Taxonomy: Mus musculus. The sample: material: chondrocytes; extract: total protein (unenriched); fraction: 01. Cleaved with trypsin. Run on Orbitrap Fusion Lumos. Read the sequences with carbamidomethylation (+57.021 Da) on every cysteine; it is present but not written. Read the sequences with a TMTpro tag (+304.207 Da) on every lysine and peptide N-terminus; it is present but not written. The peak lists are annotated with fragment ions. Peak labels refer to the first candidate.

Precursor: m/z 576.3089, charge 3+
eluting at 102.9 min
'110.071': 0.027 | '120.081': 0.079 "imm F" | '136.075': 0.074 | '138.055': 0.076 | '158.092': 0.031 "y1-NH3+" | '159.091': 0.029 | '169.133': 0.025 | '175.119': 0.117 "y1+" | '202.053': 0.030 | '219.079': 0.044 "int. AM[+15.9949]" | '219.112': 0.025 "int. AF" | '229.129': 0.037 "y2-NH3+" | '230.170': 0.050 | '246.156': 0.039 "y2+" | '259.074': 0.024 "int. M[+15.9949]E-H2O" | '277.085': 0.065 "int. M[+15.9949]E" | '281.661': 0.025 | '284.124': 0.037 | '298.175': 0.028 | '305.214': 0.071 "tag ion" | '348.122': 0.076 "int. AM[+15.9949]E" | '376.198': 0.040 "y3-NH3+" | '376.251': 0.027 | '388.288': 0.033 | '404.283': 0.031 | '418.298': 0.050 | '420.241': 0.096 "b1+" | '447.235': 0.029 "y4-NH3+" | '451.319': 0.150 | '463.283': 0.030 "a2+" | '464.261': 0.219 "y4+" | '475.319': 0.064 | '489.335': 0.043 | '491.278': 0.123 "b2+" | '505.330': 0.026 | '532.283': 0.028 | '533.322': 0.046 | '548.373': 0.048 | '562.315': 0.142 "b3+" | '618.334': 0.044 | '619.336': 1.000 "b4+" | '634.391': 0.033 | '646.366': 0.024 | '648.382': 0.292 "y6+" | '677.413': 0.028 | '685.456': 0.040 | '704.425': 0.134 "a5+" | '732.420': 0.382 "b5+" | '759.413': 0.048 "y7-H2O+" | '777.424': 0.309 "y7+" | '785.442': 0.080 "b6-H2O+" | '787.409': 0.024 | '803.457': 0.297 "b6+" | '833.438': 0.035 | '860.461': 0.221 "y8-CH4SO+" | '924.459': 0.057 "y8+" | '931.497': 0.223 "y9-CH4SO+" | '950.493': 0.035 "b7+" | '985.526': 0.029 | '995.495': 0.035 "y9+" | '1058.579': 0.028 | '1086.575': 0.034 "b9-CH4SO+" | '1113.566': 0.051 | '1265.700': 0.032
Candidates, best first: {"DAAGIAM[+15.9949]EAIAFAR": "99%"}
Molecular formula: C69[13C]7H124N18[15N]2O23S
Monoisotopic mass: 1725.9044 Da
Intensity explained: 77%
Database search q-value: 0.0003
Protein: Signal recognition particle receptor subunit alpha (Srpra, Q9DBG7)
Residues: 495-508
Measured neutral mass: 1725.905 Da
Order not fixed by the main ion series: A9-I10, A11-F12